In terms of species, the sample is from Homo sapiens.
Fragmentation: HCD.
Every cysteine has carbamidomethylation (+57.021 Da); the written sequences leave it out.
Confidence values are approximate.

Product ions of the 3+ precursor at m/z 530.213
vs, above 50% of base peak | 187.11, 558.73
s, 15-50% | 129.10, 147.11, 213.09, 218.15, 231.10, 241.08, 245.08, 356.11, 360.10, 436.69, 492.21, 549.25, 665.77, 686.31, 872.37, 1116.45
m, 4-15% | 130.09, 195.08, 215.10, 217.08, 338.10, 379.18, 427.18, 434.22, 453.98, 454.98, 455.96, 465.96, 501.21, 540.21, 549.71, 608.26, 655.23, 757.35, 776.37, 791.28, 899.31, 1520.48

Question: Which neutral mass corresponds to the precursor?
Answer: The value is 1587.617 Da, the product of (m/z − 1.00728) and 3.

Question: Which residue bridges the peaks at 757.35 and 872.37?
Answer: Observed difference: 115.02. Matching residue: aspartate (D). Residue mass: 115.03.

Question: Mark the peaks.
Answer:
m/z 147.11: y1 +K
m/z 218.15: y2 +A
m/z 434.22: y4 +SE
m/z 549.25: y5 +D
m/z 686.31: y6 +H
m/z 757.35: y7 +A
m/z 379.18: y7++
m/z 872.37: y8 +D
m/z 436.69: y8++
m/z 501.21: y9++ +E
m/z 1116.45: y10 +D
m/z 558.73: y10++
m/z 608.26: y11++ +V
m/z 665.77: y12++ +D
m/z 129.10: y1-H2O
m/z 130.09: y1-NH3
m/z 492.21: y9-H2O++
m/z 241.08: b2-H2O
m/z 356.11: b3-H2O
m/z 231.10: a2
m/z 187.11: int(DV-CO)
m/z 215.10: int(DV)
m/z 217.08: int(SE)
m/z 245.08: int(ED)
m/z 360.10: int(DED)

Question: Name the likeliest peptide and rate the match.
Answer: EEDVDEDAHDSEAK - 0.99

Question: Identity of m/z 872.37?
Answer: Assignment for m/z 872.37: y8, i.e. the last 8 residues (DAHDSEAK), charge 1+.

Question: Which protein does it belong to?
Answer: Coiled-coil domain-containing protein 34 (CCDC34, Q96HJ3), residues 93 to 106.